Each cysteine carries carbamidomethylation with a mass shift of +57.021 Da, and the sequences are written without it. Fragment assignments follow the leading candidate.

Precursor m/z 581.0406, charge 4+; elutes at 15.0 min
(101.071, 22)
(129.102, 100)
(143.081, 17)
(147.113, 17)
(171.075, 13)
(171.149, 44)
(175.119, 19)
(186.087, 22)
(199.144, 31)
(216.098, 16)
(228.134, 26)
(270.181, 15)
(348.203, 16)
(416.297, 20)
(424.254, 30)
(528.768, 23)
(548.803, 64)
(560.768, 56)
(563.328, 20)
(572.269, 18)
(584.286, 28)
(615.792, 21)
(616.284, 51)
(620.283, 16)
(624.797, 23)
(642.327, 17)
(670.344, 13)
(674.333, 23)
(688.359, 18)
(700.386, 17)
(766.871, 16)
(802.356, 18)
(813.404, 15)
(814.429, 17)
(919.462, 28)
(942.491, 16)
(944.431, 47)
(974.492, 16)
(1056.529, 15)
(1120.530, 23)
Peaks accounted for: imm. Q (101.071) | y1-H2O (129.102) | y1 (147.113) | b2 (216.098) | b11-NH3++ (528.768) | y10++ (560.768) | b6-NH3 (572.269) | y11-H2O++ (615.792) | y11-NH3++ (616.284) | y11++ (624.797) | y12++ (674.333) | b7 (688.359) | y14++ (766.871) | b10 (974.492) | b11-NH3 (1056.529) | y10 (1120.530)
Sequence: NTSKGTVTGQVQGPEDKVNSM(ox)K
How sure: high
Mods: oxidation on M21; Molecular formula: C94H161N29O37S; Mass error: +0.2 ppm; Explained intensity: 45%; Bonds covered: 7 of 21; Protein match: Acylphosphatase-2 (ACYP2, P14621); Order taken from the database: N1-T2, S3-V7, G9-Q10, G13-M21

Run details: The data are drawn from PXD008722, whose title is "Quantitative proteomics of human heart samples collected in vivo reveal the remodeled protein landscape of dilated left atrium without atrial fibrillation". This sample is of Homo sapiens origin. Recorded for this sample: material: right atrium biopsy; clinical group: mitral valve regurgitation; fraction: 6. Protease used: trypsin. The mass spectrometer used was Q Exactive, with HCD as the fragmentation method.